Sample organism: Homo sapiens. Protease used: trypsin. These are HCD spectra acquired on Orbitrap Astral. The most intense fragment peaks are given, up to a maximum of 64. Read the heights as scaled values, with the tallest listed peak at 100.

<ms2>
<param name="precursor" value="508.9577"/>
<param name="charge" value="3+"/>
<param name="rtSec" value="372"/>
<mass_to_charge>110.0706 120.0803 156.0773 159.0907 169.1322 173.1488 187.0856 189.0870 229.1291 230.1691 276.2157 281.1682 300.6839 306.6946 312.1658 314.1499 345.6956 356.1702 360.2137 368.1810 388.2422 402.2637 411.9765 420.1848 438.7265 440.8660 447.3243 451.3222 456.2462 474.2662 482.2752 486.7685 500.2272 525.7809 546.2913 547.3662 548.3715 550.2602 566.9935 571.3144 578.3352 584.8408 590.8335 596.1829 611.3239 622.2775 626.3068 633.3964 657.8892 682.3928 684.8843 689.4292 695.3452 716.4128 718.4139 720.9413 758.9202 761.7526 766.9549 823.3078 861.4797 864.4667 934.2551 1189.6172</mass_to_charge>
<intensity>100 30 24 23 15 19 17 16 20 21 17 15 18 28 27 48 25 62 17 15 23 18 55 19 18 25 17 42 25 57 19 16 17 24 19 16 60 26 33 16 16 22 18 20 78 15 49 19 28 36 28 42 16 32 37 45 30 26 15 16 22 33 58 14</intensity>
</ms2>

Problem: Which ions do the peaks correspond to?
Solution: imm(H) 110.0706 | imm(W) 159.0907 | a2 447.3243 | y4 474.2662 | y9^2 525.7809 | b8^2 590.8335 | y5 611.3239 | a3 633.3964 | b4 718.4139 | y8 864.4667

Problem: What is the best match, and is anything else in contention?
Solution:
#1 (tmtpro)-GLWGPVHELGR: very high, 98%

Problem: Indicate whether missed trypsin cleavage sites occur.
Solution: No site was missed.